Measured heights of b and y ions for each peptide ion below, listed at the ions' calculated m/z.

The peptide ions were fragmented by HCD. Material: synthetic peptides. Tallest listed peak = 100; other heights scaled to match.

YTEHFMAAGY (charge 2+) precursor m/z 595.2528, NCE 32
182.081 100 y1
239.103 80 y2
265.118 4 b2
310.140 6 y3
381.177 2 y4
531.220 14 b4
659.286 2 y6
678.288 34 b5
809.329 28 b6
880.366 35 b7
951.403 15 b8
1008.424 13 b9
1026.435 2 y9

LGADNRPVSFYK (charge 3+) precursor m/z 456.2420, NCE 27
147.113 6 y1
171.113 7 b2
242.150 1 b3
310.176 7 y2
314.164 1 b6++
357.177 1 b4
448.753 1 y7++
457.245 1 y3
505.775 19 y8++
544.277 2 y4
563.288 6 y9++
598.807 21 y10++
627.317 100 y11++
627.321 100 b6
740.398 3 y6
1010.542 1 y8
1057.542 1 b10

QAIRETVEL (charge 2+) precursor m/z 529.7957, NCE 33
132.102 100 y1
200.103 15 b2
261.145 14 y2
313.187 5 b3
350.193 14 b6++
360.213 3 y3
399.727 2 b7++
464.248 28 b8++
469.288 5 b4
598.331 7 b5
699.378 61 b6
746.404 22 y6
798.447 92 b7
859.488 48 y7
927.489 79 b8
930.525 24 y8

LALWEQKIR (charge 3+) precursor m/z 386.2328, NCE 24
175.119 5 y1
185.128 19 b2
208.653 1 y3++
272.682 1 y4++
288.203 4 y2
298.213 1 b3
337.203 2 y5++
416.298 5 y3
430.243 52 y6++
484.292 1 b4
486.785 94 y7++
522.303 100 y8++
544.357 13 y4
613.334 1 b5
673.399 31 y5
859.478 17 y6
869.488 1 b7
972.562 1 y7

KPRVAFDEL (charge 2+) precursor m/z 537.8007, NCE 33
132.102 51 y1
226.155 2 b2
261.145 7 y2
276.684 3 b5++
350.219 9 b6++
376.171 4 y3
382.256 6 b3
407.732 77 b7++
472.253 68 b8++
473.753 1 y8++
481.325 5 b4
523.240 2 y4
552.362 19 b5
699.430 31 b6
814.457 100 b7
849.446 7 y7
943.500 71 b8
946.499 78 y8

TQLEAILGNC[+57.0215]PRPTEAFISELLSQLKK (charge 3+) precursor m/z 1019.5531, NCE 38
147.113 14 y1
230.114 100 b2
275.208 18 y2
343.198 22 b3
388.292 9 y3
472.240 7 b4
516.350 3 y4
543.277 8 b5
603.382 15 y5
656.361 4 b6
716.466 5 y6
829.551 2 y7
1045.625 5 y9
1144.607 5 y20++
1201.149 4 y21++
1357.731 7 y24++
1703.958 2 y15

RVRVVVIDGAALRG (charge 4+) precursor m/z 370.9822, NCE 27
208.634 11 y4++
232.140 9 y2
305.711 5 b5++
345.224 53 y3
355.245 41 b6++
411.787 34 b7++
416.262 83 y4
417.263 16 b12+++
469.297 58 b13+++
469.301 58 b8++
487.299 10 y5
497.811 100 b9++
533.330 24 b10++
544.320 8 y6
659.347 4 y7